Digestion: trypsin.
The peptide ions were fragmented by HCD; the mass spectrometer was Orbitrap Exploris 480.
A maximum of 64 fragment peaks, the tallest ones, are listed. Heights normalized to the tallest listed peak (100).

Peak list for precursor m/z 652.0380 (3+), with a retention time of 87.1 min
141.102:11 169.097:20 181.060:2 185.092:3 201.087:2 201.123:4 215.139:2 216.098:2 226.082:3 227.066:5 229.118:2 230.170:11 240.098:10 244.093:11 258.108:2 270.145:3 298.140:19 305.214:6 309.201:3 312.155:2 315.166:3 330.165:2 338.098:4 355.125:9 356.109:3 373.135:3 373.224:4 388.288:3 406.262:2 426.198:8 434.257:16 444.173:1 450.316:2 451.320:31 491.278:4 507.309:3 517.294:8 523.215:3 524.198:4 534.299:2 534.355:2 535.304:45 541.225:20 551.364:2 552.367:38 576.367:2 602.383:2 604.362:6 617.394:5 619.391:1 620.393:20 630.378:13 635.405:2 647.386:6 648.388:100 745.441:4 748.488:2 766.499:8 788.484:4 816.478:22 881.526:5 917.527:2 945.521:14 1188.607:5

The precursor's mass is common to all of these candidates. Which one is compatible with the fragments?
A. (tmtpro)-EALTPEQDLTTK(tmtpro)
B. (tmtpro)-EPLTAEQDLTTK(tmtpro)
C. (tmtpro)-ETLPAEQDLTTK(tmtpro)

Chosen: C ((tmtpro)-ETLPAEQDLTTK(tmtpro)).

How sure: very high, 99%
Peak identities: y1 = 451.320, y2 = 552.367, y4 = 766.499, y5 = 881.526, b1 = 434.257, b2 = 535.304, b3 = 648.388, b4 = 745.441, b5 = 816.478, b6 = 945.521, b8 = 1188.607, y2-H2O = 534.355, y3-H2O = 635.405, y4-H2O = 748.488, b2-H2O = 517.294, b3-H2O = 630.378, a1 = 406.262, a2 = 507.309, a3 = 620.393, a5 = 788.484, a6 = 917.527, internal PA-CO = 141.102, internal PA = 169.097, internal AE = 201.087, internal DL-CO = 201.123, internal TL = 215.139, internal QD-CO = 216.098, internal DL = 229.118, internal EQ-H2O = 240.098, internal QD = 244.093, internal EQ = 258.108, internal PAE = 298.140, internal DLT-H2O = 312.155, internal DLT = 330.165, internal EQD-H2O = 355.125, internal EQD = 373.135, internal PAEQ = 426.198, internal AEQD = 444.173, internal PAEQD = 541.225, cleaved tag = 305.214